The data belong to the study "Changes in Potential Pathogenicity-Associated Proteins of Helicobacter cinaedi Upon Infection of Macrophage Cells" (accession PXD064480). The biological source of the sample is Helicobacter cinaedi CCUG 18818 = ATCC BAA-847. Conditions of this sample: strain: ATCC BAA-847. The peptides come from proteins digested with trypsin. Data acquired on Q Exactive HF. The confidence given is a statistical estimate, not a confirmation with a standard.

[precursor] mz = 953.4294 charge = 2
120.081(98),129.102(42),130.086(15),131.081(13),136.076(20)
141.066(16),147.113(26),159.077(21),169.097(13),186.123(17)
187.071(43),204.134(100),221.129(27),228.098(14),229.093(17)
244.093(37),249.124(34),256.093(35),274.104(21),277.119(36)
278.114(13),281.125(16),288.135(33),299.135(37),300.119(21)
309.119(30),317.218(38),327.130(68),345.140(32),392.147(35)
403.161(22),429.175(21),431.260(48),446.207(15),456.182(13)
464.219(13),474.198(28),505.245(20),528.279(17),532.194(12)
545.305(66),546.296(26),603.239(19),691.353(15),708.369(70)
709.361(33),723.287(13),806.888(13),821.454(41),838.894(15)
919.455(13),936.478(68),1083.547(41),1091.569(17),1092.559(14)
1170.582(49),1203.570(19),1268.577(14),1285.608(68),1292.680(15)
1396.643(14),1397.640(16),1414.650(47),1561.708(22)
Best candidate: ADGTFEDSFN(+0.98)LYNNIGK - very strong
Chemical formula: C84H120N20O31 | Calculated mass: 1904.8428 Da | Share of listed intensity explained: 74% | Backbone bonds with an ion: 15 of 16 | Protein match: 26 kDa antigen (ahpC, A0AAI8QGK0) | Residues: 17-33 | Observed mass: 1904.844 Da
Peak identities:
immonium F 120.081
y1-H2O 129.102
y1-NH3 130.086
immonium Y 136.076
y1 147.113
a2 159.077
y2-H2O 186.123
b2 187.071
y2 204.134
int TF-CO 221.129
int NN 229.093
b3 244.093
int TF 249.124
int DGT-H2O 256.093
int DGT 274.104
int FE 277.119
int YN 278.114
y3 317.218
b4-H2O 327.130
b4 345.140
int FED 392.147
y4 431.260
b5-H2O 474.198
y5-NH3 528.279
y5 545.305
b6-H2O 603.239
y6 708.369
y7 821.454
y8-NH3 919.455
y8 936.478
y9 1083.547
y10 1170.582
y11-NH3 1268.577
y11 1285.608
y12-H2O 1396.643
y12-H2O 13C 1397.640
y12 1414.650
y13 1561.708